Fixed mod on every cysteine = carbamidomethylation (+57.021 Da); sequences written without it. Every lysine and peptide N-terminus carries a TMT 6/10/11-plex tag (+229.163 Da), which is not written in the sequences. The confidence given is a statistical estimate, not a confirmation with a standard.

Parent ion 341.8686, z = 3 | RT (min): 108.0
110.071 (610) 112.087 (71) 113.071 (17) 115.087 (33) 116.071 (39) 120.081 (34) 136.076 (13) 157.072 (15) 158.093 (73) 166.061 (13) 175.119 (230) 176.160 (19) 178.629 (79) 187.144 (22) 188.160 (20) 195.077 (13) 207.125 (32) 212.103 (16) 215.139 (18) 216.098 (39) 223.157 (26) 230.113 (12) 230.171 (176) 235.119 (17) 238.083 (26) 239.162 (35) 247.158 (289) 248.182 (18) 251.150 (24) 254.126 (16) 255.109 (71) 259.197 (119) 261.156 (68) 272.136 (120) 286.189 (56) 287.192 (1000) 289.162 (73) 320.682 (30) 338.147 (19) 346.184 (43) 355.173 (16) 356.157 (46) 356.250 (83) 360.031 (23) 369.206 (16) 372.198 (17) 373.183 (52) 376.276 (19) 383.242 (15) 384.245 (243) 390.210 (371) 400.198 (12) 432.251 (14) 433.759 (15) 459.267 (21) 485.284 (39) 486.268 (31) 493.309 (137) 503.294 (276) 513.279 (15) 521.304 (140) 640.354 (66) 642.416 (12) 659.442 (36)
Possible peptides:
#1 GPHLTNR, 0.99
Calculated mass: 1022.5824 Da
Precursor mass error: +1.5 ppm
Matched intensity: 79%
Bond coverage: 6 of 6
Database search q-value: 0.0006
Species: Mus musculus
Order taken from the database: none
Marked peaks: y1 (175.119); y2 (289.162); y3 (390.210); y4 (503.294); y5 (640.354); y5++ (320.682); y6++ (369.206); b1 (287.192); b2 (384.245); b3 (521.304); b3++ (261.156); y1-NH3 (158.093); y2-NH3 (272.136); y3-H2O (372.198); y3-NH3 (373.183); y4-H2O (485.284); y4-NH3 (486.268); a1 (259.197); a2 (356.250); a3 (493.309); LT-CO internal (187.144); PH-CO internal (207.125); LT internal (215.139); TN internal (216.098); HL-CO internal (223.157); PH internal (235.119); HL internal (251.150); H immonium (110.071); R-NH3 immonium (112.087); intact tag (230.171)

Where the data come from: Sample organism: Mus musculus. The sample: strain: C3H/10T1/2; material: cell lysate; extract: 4xS1m aptamer RNA pulldown, RNase A eluate. The digestion used trypsin. Acquired on LTQ Orbitrap Elite with HCD.